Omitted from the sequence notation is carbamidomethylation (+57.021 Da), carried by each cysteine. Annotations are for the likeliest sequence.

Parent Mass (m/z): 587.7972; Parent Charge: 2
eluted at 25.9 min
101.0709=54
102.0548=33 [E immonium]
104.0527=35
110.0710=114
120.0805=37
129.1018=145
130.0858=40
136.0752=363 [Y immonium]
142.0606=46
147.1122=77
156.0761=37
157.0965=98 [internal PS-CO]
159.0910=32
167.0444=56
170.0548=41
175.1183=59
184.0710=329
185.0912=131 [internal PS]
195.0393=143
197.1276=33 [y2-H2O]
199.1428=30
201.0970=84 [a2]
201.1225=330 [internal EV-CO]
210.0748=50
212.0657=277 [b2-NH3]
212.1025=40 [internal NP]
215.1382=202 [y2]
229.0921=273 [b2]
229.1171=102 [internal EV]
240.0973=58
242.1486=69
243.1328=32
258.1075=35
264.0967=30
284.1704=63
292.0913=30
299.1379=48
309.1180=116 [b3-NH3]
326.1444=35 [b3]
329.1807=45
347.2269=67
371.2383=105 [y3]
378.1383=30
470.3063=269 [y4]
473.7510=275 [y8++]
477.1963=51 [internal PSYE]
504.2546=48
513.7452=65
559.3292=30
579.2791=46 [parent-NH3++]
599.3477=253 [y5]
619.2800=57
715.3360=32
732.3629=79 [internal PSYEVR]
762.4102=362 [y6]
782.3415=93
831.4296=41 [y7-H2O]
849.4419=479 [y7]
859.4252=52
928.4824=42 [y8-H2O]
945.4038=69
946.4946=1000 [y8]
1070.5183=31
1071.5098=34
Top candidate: NNPSYEVRPV
Probability correct: 0.99
Chemical formula: C51H79N15O17
Calculated monoisotopic mass: 1173.5778 Da
Matched intensity: 69%
Bond coverage: 7 of 9
Precursor neutral mass: 1173.580 Da
Order taken from the database: P9-V10

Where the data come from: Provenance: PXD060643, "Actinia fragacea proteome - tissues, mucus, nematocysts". Source organism: Actinia fragacea. Protein digestion was performed with trypsin. Instrument of acquisition: Q Exactive HF.